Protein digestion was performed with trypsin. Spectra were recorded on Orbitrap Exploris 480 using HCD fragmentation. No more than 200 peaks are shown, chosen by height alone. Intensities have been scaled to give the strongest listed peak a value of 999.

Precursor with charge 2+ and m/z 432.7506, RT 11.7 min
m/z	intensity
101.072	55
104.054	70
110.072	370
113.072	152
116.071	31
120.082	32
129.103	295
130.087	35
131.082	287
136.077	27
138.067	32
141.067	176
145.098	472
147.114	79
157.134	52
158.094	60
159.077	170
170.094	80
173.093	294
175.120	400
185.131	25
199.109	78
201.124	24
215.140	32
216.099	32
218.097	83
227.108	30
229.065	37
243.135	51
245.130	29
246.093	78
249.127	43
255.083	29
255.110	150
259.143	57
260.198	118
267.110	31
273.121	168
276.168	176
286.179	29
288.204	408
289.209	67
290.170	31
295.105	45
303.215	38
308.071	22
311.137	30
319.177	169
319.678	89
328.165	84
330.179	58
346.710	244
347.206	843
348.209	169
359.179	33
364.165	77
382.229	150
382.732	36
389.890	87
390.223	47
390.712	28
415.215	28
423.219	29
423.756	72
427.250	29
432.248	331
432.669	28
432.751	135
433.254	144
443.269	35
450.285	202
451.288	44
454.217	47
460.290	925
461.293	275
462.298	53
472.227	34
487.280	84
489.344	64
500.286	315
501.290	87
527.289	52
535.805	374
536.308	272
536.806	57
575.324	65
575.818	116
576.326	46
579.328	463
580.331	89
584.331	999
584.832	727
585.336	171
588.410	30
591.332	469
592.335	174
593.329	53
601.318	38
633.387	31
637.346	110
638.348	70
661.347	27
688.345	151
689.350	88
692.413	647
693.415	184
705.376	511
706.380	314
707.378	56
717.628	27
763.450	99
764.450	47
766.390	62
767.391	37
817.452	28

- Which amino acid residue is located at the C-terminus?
  Arginine (R)

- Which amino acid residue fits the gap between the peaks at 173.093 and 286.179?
  gap=113.086; residue=leucine or isoleucine (L/I); residue mass=113.084

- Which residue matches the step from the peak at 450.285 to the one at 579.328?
  Observed difference: 129.043. Matching residue: glutamate (E). Residue mass: 129.043.

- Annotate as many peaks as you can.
  y1 175.120
y2 303.215
y3 450.285
y4 579.328
y4(2+) 290.170
y5 692.413
y5(2+) 346.710
y6 763.450
y6(2+) 382.229
b2 173.093
b3 286.179
y1-NH3 158.094
a2 145.098
prec(2+) 432.751
Imm-F 120.082
y6(2+)+i 382.732
prec(2+)+i 433.254
y3+i 451.288
y4+i 580.331
y5+i 693.415
y6+i 764.450

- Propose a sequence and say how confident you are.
    TALEFKR (prob. 0.90)
Probably co-isolated: GTNMLATR, 2+, precursor 432.23. Ions: b2 159.077, b3 273.121, y2 276.168, y3 347.206, y4 460.290, y5 591.332, y6 705.376